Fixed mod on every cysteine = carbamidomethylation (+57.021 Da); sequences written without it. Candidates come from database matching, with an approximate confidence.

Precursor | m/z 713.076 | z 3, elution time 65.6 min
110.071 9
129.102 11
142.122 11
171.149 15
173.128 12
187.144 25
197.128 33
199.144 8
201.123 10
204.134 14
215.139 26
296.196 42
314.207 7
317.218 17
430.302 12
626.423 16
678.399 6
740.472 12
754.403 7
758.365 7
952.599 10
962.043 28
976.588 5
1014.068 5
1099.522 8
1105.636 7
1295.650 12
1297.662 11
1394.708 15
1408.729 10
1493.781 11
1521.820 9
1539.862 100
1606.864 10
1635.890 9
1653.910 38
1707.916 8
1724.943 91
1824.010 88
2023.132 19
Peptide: ITVVANPSHLEHVNPVLLGK
Chance of being right: 0.99
Modified residues: none
Elemental formula: C97H161N27O27
Cleavages seen: 13 of 19
From protein: 2-oxoglutarate dehydrogenase, mitochondrial (Ogdh2, Q95T35)
Protein positions: 385-404
Species: Drosophila melanogaster
Measured neutral mass: 2136.206 Da
Residues whose order the peaks leave open: I1-T2, P7-S8, H9-L10, H12-V13, P15-V16, G19-K20
Interpreted peaks: [(110.071, "immonium H"), (129.102, "y1-H2O"), (171.149, "internal VV-CO"), (173.128, "internal TV-CO"), (187.144, "a2"), (197.128, "b2-H2O"), (199.144, "internal VV"), (201.123, "internal TV"), (204.134, "y2"), (215.139, "b2"), (296.196, "b3-H2O"), (314.207, "b3"), (317.218, "y3"), (430.302, "y4"), (626.423, "y6"), (678.399, "y12++"), (740.472, "y7"), (962.043, "y18++"), (976.588, "y9"), (1105.636, "y10"), (1493.781, "b14-H2O"), (1539.862, "y14"), (1635.890, "y15-H2O"), (1653.910, "y15"), (1707.916, "b16"), (1724.943, "y16"), (1824.010, "y17")]

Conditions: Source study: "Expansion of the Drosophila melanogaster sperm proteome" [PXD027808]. Source species: Drosophila melanogaster. Experimental condition: strain: w1118; material: sperm from seminal vesicles; time: 7 days old; medium: cornmeal medium. The digestion used trypsin. Analysis was carried out on Q Exactive.